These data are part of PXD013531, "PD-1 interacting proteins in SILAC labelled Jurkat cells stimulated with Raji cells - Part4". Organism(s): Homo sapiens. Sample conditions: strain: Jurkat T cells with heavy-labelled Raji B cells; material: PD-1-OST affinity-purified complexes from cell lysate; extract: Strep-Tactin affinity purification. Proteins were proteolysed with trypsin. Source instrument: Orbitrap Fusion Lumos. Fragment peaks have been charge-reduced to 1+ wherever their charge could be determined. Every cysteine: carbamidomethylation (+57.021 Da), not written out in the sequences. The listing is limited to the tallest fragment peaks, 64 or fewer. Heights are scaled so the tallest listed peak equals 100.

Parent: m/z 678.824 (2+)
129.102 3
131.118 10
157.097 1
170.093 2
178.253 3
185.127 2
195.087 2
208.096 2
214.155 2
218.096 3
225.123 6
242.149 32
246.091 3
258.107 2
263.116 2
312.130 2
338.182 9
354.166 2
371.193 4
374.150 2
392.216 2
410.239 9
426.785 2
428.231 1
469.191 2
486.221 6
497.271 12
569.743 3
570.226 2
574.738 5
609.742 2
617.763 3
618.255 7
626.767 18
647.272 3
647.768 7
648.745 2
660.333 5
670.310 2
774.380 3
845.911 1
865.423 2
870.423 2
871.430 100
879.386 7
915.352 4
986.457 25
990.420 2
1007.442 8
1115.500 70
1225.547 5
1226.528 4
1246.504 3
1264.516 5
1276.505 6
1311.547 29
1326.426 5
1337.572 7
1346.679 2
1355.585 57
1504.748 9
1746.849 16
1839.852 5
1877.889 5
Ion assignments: 185.127 [y1]; 214.155 [a2]; 225.123 [b2-NH3]; 242.149 [b2]; 258.107 [int(QE)]; 354.166 [b3-NH3]; 371.193 [b3]; 410.239 [y3]; 469.191 [b4-NH3]; 486.221 [b4]; 497.271 [y4]; 660.333 [y5]; 670.310 [p-NH3++]; 774.380 [y6]; 871.430 [y7]; 986.457 [y8]; 1115.500 [y9]; 1225.547 [y10-H2O]; 1226.528 [y10-NH3]
Candidates:
  LQEDPNYSPQR(+10.01) (confidence 99%)
Modified residues: a heavy SILAC label on R11; Formula: C51[13C]6H87N13[15N]4O21; Theoretical neutral mass: 1355.6345 Da; Explained intensity: 52%; Bonds covered: 8 of 10; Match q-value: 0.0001; Source protein: Large proline-rich protein BAG6 (BAG6, P46379); Species: Homo sapiens; Observed mass: 1355.633 Da; Order not fixed by the main ion series: L1-Q2, P9-Q10